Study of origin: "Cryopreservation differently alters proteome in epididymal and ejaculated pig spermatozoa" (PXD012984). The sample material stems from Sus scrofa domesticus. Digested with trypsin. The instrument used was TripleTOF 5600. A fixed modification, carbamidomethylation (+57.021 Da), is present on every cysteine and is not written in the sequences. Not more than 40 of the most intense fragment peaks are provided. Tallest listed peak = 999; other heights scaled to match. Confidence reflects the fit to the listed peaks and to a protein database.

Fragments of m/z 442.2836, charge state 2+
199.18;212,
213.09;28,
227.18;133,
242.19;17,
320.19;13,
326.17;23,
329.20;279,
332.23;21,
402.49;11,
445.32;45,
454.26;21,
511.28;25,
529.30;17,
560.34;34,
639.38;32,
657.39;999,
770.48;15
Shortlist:
1) IIPDLKGK (prob. 0.99)
Chemical formula: C41H74N10O11
Precursor mass error: -1.4 ppm
Explained intensity: 96%
Backbone bonds with an ion: 5 of 7
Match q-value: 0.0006
Measured neutral mass: 882.553 Da
Order not shown by the fragments: K6-K8
Identified fragments: a2 at 199.18, int(PD) at 213.09, b2 at 227.18, int(LK) at 242.19, y6-H2O²⁺ at 320.19, int(IPD) at 326.17, y6²⁺ at 329.20, y3 at 332.23, y4 at 445.32, y5 at 560.34, y6-H2O at 639.38, y6 at 657.39, y7 at 770.48